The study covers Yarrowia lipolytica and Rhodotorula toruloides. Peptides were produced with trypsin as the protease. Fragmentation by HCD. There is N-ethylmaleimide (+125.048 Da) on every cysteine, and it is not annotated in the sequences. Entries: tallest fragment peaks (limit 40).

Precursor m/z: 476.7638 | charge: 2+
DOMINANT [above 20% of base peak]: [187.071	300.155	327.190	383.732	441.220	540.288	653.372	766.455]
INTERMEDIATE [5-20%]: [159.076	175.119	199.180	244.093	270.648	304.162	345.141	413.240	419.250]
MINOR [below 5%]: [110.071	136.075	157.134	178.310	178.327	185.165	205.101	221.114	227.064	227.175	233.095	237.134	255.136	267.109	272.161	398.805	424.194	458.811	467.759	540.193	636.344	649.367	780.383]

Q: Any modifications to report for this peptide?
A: None to report.

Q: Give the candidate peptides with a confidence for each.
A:
1. DAILVHER (99%)

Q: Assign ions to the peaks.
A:
  110.07 imm. H
  159.08 a(2)
  175.12 y(1)
  187.07 b(2)
  199.18 int IL-CO
  227.18 int IL
  237.13 int VH
  267.11 int HE
  270.65 y(4)++
  272.16 a(3)
  300.16 b(3)
  304.16 y(2)
  327.19 y(5)++
  383.73 y(6)++
  413.24 b(4)
  419.25 y(7)++
  424.19 y(3)-NH3
  441.22 y(3)
  467.76 p-H2O++
  540.29 y(4)
  636.34 y(5)-NH3
  649.37 b(6)
  653.37 y(5)
  766.46 y(6)